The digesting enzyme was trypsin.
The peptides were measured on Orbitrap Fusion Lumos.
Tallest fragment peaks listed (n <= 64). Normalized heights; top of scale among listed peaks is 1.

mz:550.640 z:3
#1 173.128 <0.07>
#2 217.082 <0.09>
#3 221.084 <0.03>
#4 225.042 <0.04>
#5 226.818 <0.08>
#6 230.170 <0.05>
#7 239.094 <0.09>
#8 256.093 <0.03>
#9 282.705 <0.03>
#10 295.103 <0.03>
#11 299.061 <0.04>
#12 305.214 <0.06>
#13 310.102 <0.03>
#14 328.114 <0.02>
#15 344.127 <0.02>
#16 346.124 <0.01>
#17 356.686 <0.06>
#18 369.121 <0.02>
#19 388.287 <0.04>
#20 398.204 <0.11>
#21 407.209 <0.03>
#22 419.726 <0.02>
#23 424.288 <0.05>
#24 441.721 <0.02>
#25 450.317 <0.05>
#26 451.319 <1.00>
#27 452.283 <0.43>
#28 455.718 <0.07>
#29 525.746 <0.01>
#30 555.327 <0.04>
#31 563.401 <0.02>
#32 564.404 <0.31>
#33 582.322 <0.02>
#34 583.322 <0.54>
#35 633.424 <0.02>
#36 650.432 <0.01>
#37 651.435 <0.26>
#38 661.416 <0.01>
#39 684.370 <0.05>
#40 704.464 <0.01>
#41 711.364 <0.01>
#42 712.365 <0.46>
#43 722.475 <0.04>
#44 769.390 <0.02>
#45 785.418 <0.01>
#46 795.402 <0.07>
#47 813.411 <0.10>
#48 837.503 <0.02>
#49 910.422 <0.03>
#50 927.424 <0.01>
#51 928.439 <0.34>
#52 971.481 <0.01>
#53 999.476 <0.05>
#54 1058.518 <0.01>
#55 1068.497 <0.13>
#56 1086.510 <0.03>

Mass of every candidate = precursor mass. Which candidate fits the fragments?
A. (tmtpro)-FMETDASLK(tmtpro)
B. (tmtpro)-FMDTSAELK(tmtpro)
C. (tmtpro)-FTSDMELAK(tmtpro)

(A)

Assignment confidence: very high, 99%
Annotated peaks: 217.082 -> int. TD, 282.705 -> y2++, 305.214 -> tag ion, 328.114 -> int. ETD-H2O, 346.124 -> int. ETD, 424.288 -> a1, 451.319 -> y1, 452.283 -> b1, 555.327 -> a2, 564.404 -> y2, 583.322 -> b2, 633.424 -> y3-H2O, 651.435 -> y3, 684.370 -> a3, 704.464 -> y4-H2O, 712.365 -> b3, 722.475 -> y4, 785.418 -> a4, 795.402 -> b4-H2O, 813.411 -> b4, 837.503 -> y5, 910.422 -> b5-H2O, 928.439 -> b5, 971.481 -> a6, 999.476 -> b6, 1058.518 -> a7, 1068.497 -> b7-H2O, 1086.510 -> b7